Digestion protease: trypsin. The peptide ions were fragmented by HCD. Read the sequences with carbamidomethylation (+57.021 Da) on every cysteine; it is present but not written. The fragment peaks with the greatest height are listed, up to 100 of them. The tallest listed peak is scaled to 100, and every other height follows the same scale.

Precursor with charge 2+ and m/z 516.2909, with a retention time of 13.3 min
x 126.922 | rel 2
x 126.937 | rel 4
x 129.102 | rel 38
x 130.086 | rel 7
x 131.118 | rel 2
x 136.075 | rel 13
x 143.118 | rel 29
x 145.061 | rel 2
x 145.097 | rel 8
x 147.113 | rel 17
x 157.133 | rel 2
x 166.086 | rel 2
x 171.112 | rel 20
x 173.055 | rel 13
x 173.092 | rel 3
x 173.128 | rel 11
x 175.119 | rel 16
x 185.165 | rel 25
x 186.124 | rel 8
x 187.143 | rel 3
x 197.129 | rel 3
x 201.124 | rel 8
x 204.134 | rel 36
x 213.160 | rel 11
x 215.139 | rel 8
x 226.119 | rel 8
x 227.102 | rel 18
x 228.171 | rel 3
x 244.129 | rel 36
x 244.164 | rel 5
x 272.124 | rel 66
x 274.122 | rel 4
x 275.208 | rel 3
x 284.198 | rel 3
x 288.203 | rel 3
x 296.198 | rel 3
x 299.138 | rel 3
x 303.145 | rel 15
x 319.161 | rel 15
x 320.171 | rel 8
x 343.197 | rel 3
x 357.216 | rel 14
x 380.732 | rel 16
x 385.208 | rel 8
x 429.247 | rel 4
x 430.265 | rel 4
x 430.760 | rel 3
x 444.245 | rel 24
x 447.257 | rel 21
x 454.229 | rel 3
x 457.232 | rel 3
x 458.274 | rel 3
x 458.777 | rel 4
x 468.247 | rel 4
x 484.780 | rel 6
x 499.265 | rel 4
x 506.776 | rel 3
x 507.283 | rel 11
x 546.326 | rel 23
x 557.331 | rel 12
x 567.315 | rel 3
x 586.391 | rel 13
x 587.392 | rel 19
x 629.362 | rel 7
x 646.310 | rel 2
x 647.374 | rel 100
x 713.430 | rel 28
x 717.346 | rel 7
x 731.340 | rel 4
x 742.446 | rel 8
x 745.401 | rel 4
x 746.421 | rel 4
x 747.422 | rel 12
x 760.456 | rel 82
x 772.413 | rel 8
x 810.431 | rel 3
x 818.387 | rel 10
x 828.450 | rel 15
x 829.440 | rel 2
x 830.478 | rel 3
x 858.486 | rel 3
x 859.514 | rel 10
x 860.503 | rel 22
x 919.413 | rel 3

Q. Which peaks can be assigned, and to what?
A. [(147.113, "y1"), (204.134, "y2"), (319.161, "y3"), (447.257, "y4"), (546.326, "y5"), (647.374, "y6"), (760.456, "y7"), (380.732, "y7++"), (859.514, "y8"), (430.265, "y8++"), (458.777, "y9++"), (173.055, "b2"), (272.124, "b3"), (385.208, "b4"), (357.216, "b7++"), (828.450, "b8"), (129.102, "y1-H2O"), (130.086, "y1-NH3"), (186.124, "y2-H2O"), (429.247, "y4-H2O"), (629.362, "y6-H2O"), (742.446, "y7-H2O"), (468.247, "b5-H2O"), (567.315, "b6-H2O"), (810.431, "b8-H2O"), (145.061, "a2"), (244.129, "a3"), (507.283, "precursor-H2O++"), (173.128, "TV-CO internal"), (185.165, "VI-CO internal"), (187.143, "IT-CO internal"), (197.129, "IT-H2O internal"), (201.124, "TV internal"), (213.160, "VI internal"), (215.139, "IT internal"), (228.171, "VK internal"), (343.197, "VKD internal"), (444.245, "TVKD internal")]

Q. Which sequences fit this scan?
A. {"N[+0.9840]GVITVKDGK": "firm"}

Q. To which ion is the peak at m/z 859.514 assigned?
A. Identity of m/z 859.514: y8 - the last 8 residues (VITVKDGK), charge 1+.

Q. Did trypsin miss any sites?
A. The number of missed sites is 1: after K7.

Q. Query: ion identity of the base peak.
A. For m/z 647.374, the assignment is y6: the last 6 residues (TVKDGK), charge 1+.

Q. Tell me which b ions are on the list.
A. b2, b3, b4, b7 and b8.